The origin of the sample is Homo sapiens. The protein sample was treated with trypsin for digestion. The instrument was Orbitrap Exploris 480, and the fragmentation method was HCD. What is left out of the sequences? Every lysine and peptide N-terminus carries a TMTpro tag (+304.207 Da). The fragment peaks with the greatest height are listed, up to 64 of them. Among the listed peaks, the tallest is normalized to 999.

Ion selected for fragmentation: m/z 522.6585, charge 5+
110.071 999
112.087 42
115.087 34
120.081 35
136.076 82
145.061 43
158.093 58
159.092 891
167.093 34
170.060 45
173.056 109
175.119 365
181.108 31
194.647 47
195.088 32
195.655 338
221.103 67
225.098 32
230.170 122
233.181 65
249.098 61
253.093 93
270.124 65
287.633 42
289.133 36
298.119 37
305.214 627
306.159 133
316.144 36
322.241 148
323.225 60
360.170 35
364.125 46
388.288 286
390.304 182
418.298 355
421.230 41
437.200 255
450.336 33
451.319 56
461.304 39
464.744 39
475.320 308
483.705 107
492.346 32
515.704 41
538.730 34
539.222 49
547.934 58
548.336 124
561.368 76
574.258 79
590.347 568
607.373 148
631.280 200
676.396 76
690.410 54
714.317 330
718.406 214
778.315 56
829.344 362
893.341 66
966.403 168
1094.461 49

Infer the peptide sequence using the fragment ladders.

The precursor at m/z 522.6585, charge 5+, has a neutral mass of 2608.256 Da.

Reading from the C-terminal end, the y series starts at water plus a proton (19.018):
y1 175.119: +156.101 = R
y2 306.159: +131.040 = M
y3 437.200: +131.041 = M
y4 574.258: +137.058 = H
y5 631.280: +57.022 = G
y6 778.315: +147.035 = M(+15.99)
y7 893.341: +115.026 = D
What remains between the final y ion and the whole peptide (MH+)? 1715.92 = an unread stretch

Here is the b series, read from the N-terminus and starting from a proton (1.007):
b1 418.298: +417.291 = L/I with the terminal +304.21
b2 475.320: +57.022 = G
b3 590.347: +115.027 = D
b4 718.406: +128.059 = Q

Given the precursor mass, the b ion at 718.406 and the y ion at 893.341 break bonds that are 998.52 apart: an unread stretch

Sequence with mass gaps: LGDQ[998.52 Da]DM[Oxidation]GHMMR. L = Leu or Ile.

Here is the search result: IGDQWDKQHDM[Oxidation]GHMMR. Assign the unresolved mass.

Gap 998.52 -> WDK[TMTpro]QH (998.526)
Total: 2608.259 Da calculated, 2608.256 Da from the precursor.

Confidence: 99%
Assignments: y1 at 175.119 | y2 at 306.159 | y3 at 437.200 | y4 at 574.258 | y4++ at 287.633 | y5 at 631.280 | y5++ at 316.144 | y6 at 778.315 | y7 at 893.341 | y8++ at 515.704 | b1 at 418.298 | b2 at 475.320 | b3 at 590.347 | b4 at 718.406 | y1-NH3 at 158.093 | y2-NH3 at 289.133 | y6-CH4SO at 714.317 | y7-CH4SO at 829.344 | y8-CH4SO at 966.403 | y8-CH4SO++ at 483.705 | y9-CH4SO at 1094.461 | a1 at 390.304 | a4 at 690.410 | GD-CO internal at 145.061 | GH-CO internal at 167.093 | GD internal at 173.056 | GH internal at 195.088 | HD-CO internal at 225.098 | HD internal at 253.093 | DK internal at 548.336 | KQ internal at 561.368 | DKQ internal at 676.396 | imm H at 110.071 | imm R-NH3 at 112.087 | imm W at 159.092 | tag ion at 305.214